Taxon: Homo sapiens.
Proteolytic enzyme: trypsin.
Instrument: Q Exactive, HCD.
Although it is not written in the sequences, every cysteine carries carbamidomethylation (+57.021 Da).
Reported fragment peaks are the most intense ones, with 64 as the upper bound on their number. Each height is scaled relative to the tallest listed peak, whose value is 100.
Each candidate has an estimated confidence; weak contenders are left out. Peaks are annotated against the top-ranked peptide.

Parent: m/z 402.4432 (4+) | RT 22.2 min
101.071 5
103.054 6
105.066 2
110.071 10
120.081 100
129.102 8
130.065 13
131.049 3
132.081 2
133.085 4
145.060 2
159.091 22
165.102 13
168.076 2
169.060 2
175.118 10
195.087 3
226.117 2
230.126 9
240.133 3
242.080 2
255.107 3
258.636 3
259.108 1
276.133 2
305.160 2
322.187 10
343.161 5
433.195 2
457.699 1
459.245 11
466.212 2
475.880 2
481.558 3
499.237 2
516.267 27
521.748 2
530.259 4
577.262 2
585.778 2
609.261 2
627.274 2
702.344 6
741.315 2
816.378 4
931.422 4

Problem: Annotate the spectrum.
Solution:
101.071,imm(Q)
110.071,imm(H)
120.081,imm(F)
145.060,GS internal
159.091,imm(W)
175.118,y1
195.087,GH internal
230.126,y3(2+)
258.636,y4(2+)
259.108,b2-17
276.133,b2
305.160,a3
322.187,y2
343.161,y5-17(2+)
457.699,y7-17(2+)
459.245,y3
466.212,y7(2+)
499.237,y4-17
516.267,y4
521.748,y8-17(2+)
530.259,y8(2+)
585.778,y9-17(2+)
702.344,y5
816.378,y6
931.422,y7

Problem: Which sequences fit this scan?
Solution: FQGSQKDNWGHFR (confidence 0.99)

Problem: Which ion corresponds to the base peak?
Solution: Identity of m/z 120.081: imm(F) - the immonium ion of phenylalanine.

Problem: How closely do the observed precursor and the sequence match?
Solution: With a calculated m/z of 402.4432, the error comes to 0.0 ppm.

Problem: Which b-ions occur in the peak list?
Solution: b2.

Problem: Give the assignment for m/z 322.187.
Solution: The m/z 322.187 peak is y2, meaning the last 2 residues (FR), charge 1+.